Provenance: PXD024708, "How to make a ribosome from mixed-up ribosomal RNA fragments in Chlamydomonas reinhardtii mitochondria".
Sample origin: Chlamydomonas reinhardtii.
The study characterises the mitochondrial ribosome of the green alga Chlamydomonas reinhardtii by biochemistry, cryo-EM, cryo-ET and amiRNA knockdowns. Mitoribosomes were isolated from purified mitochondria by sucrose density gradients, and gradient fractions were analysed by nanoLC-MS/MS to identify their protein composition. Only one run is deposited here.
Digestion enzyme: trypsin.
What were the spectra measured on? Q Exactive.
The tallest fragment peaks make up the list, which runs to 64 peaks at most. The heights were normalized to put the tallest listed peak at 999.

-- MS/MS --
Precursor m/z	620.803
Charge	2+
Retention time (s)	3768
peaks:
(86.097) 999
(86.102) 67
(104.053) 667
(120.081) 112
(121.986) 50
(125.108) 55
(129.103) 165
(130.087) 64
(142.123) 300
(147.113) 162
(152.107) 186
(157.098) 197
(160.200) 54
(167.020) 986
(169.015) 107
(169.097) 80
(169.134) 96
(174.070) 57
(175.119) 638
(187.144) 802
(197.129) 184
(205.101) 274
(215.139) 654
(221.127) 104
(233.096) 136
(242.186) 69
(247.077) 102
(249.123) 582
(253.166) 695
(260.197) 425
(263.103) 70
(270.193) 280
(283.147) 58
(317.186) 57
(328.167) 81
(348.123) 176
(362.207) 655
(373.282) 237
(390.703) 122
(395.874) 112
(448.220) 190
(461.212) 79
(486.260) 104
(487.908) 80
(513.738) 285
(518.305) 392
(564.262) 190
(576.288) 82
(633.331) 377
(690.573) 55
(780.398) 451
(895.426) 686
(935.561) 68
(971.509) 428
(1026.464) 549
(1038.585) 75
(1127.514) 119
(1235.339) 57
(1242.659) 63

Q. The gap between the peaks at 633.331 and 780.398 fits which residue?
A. The separation is 147.067, consistent with phenylalanine (F) at residue mass 147.068.

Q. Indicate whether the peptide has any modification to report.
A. No, none.

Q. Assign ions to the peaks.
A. 86.10 -> imm L/I, 187.14 -> a2, 895.43 -> y7, 104.05 -> imm M, 215.14 -> b2, 175.12 -> y1, 1026.46 -> y8, 780.40 -> y6, 518.31 -> y4, 633.33 -> y5, 513.74 -> y8++, 205.10 -> TM-CO internal, 564.26 -> y9++, 448.22 -> y7++, 197.13 -> b2-H2O, 348.12 -> TMD internal, 233.10 -> TM internal, 390.70 -> y6++, 1127.51 -> y9, 120.08 -> imm F, 247.08 -> MD internal, 328.17 -> b3-H2O, 461.21 -> b4, 263.10 -> DF internal

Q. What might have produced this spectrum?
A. LTMDFDTNKR (confident)

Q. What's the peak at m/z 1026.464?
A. m/z 1026.464 is labelled y8, which refers to the last 8 residues (MDFDTNKR), charge 1+.

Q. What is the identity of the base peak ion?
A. Ion imm L/I is the peak at m/z 86.097: the immonium ion of leucine or isoleucine.

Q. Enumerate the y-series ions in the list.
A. y1, y4, y5, y6, y7, y8 and y9.